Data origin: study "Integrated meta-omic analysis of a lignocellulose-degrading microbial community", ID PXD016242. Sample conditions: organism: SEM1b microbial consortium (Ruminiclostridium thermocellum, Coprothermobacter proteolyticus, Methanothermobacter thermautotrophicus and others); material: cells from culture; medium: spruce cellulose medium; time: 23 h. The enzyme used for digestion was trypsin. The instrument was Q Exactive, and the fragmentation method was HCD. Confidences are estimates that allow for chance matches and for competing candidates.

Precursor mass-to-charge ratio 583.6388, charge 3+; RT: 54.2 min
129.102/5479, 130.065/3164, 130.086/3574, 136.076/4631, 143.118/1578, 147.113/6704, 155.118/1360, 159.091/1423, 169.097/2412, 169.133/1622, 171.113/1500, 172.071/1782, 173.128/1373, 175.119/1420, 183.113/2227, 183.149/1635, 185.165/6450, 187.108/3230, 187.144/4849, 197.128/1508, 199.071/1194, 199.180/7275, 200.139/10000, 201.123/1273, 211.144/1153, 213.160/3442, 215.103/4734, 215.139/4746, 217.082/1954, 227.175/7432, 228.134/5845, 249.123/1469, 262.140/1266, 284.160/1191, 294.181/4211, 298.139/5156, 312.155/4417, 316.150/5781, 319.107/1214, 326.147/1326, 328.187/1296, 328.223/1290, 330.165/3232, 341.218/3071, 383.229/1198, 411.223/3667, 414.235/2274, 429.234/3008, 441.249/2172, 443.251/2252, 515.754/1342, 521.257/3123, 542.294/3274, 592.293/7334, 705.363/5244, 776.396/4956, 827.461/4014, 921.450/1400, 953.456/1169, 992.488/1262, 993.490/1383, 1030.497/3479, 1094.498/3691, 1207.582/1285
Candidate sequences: {"VDTLIIGGGM(+15.99)AYTFFK": "confident, 99%"}
Mods: oxidation on M10
Formula: C82H125N17O23S
Calculated monoisotopic mass: 1747.8855 Da
Cleavages seen: 10 of 15
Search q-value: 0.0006
From protein: Phosphoglycerate kinase (pgk, A3DBQ0)
Position in protein: 216-231
Protein's organism: Acetivibrio thermocellus
Neutral mass: 1747.895 Da
Marked peaks: 147.113: y1 +K, 294.181: y2 +F, 441.249: y3 +F, 542.294: y4 +T, 705.363: y5 +Y, 776.396: y6 +A, 1094.498: y10, 215.103: b2 +VD, 316.150: b3 +T, 429.234: b4 +L, 129.102: y1-H2O, 130.086: y1-NH3, 1030.497: y10-CH4SO, 298.139: b3-H2O, 411.223: b4-H2O, 187.108: a2, 172.071: int GGG, 228.134: int IGG, 312.155: int DTL-H2O, 319.107: int GGGM(+15.99), 328.223: int TLI, 330.165: int DTL, 341.218: int IIGG, 443.251: int DTLI, 136.076: imm Y